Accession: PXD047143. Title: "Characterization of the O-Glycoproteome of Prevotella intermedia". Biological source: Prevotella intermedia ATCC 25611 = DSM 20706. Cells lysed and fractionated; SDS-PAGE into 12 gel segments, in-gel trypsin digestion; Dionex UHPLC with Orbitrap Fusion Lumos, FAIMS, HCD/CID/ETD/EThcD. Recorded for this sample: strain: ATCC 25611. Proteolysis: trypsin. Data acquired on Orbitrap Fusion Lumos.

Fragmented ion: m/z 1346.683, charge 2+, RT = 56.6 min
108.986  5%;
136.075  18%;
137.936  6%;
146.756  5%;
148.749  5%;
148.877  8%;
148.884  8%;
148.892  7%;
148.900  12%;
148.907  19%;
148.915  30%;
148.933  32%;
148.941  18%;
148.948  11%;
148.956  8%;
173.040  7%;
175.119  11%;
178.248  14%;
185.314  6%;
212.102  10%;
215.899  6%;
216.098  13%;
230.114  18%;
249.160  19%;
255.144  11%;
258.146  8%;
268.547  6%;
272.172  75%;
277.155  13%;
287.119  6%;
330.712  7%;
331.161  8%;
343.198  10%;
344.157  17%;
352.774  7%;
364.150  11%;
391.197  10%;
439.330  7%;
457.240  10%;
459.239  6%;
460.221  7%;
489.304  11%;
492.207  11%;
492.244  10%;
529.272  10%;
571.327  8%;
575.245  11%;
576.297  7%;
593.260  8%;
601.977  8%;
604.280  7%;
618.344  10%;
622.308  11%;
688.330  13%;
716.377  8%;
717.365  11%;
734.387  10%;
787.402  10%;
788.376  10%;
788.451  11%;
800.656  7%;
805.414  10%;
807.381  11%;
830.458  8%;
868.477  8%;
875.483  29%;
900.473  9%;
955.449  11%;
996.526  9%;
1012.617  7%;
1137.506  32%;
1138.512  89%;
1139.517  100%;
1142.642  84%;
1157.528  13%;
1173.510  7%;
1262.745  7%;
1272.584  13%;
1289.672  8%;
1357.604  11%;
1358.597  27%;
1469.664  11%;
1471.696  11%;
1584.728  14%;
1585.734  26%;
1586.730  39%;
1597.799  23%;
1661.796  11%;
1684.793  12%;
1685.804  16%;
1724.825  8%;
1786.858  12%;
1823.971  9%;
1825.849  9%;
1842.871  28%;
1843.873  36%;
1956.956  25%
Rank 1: TQTFDLVLLDEQM[Oxidation]PGLSGLETLQK
P(correct): 90%
Modified residues: oxidation on M13
Elemental formula: C118H194N28O41S
Matched intensity: 21%
Observed mass: 2691.351 Da
Residues whose order the peaks leave open: T1-Q2, F4-D5, L6-V7, D10-Q12, P14-L16, G18-L19, T21-K24
Fragment annotation:
212.102,b2-H2O
230.114,b2
258.146,y2-NH3
331.161,b3
460.221,b4-H2O
489.304,y4
575.245,b5-H2O
593.260,b5
618.344,y5
688.330,b6-H2O
787.402,b7-H2O
788.376,b7-NH3
788.451,y7
805.414,b7
875.483,y8
900.473,b8-H2O
1142.642,y11
1289.672,y12
1597.799,y15-CH4SO
1661.796,y15
1823.971,y17-CH4SO